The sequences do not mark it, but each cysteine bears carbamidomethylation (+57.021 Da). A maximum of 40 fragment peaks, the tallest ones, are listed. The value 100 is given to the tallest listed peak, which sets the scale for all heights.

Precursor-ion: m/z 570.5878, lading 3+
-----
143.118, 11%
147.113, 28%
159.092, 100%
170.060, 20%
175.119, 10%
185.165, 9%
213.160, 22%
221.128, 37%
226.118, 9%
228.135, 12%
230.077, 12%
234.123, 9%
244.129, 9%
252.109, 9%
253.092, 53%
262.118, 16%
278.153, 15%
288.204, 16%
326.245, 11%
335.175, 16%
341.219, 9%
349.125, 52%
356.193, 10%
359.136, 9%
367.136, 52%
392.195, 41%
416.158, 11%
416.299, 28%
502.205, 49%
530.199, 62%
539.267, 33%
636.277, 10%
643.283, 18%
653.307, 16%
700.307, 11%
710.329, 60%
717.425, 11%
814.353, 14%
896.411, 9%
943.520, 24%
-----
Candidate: HDNYLGNWGNFGGMK (high)
Modifications: none | Elemental formula: C76H104N22O22S | Bonds covered: 13 of 14 | Source protein: Cytochrome b-c1 complex subunit 8 (MMYC01_201134, A0A175WEG7) | Location: 19-33 | Measured neutral mass: 1708.742 Da
Annotation: immonium W = 159.092, b4 = 530.199, y7 = 710.329, b2 = 253.092, b3-H2O = 349.125, b3 = 367.136, a4 = 502.205, y4 = 392.195, y5 = 539.267, y1 = 147.113, b5 = 643.283, int(NF) = 262.118, y3 = 335.175, y6 = 653.307, y2 = 278.153, b7 = 814.353, int(DN) = 230.077, b6 = 700.307, y6-NH3 = 636.277, int(NF-CO) = 234.123, y8 = 896.411

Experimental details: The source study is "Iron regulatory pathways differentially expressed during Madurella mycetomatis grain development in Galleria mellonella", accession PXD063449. Sample origin: Madurella mycetomatis. Mycelia grown 7 days in iron-deplete medium, ground in liquid nitrogen, SDS lysis, FASP tryptic digest; 250 ng peptides on Dionex RSLCnano with Q Exactive, 2 h 13 min gradient, Top15 DDA; Proteome Discoverer search. Recorded for this sample: strain: MM55; material: mycelia; treatment: iron limitation; time: 7 days; medium: iron-deplete yeast nitrogen base with glucose and glutamine, pH 6.5; extract: SDS lysate, FASP tryptic digest. Protease: trypsin. Spectra from Q Exactive, fragmentation method HCD.